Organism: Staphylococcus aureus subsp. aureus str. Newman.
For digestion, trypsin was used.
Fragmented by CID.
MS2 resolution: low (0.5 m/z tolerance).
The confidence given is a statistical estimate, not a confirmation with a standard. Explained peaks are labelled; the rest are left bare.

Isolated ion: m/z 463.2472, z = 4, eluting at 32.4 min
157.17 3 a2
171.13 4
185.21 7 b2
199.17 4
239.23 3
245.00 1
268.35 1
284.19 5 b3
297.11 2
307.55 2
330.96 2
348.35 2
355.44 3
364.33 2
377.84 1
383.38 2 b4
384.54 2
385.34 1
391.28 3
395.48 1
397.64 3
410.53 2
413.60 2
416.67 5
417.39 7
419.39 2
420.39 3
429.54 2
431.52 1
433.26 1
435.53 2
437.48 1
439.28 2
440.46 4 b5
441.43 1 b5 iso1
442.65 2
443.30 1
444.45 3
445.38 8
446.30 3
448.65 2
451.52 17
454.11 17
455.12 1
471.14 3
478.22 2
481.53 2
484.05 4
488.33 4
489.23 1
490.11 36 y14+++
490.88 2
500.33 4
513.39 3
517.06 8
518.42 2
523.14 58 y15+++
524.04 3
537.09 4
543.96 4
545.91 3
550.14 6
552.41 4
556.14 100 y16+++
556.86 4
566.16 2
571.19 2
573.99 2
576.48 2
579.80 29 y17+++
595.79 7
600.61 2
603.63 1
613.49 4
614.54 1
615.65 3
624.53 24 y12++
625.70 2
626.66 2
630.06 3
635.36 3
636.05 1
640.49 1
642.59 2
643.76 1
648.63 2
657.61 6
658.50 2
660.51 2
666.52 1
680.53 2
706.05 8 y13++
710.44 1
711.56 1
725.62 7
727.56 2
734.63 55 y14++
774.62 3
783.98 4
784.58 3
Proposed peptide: IAVVGYGSQGHAHAQNLK
Match confidence: secure
Modified residues: none | Theoretical neutral mass: 1848.9595 Da | Intensity explained: 56% | Bond coverage: 6 of 17 | Source protein: Ketol-acid reductoisomerase (NADP(+)) (ilvC, A6QIQ2) | Taxon: Staphylococcus aureus | Precursor neutral mass: 1848.960 Da | Residues the ladder does not order: G7-K18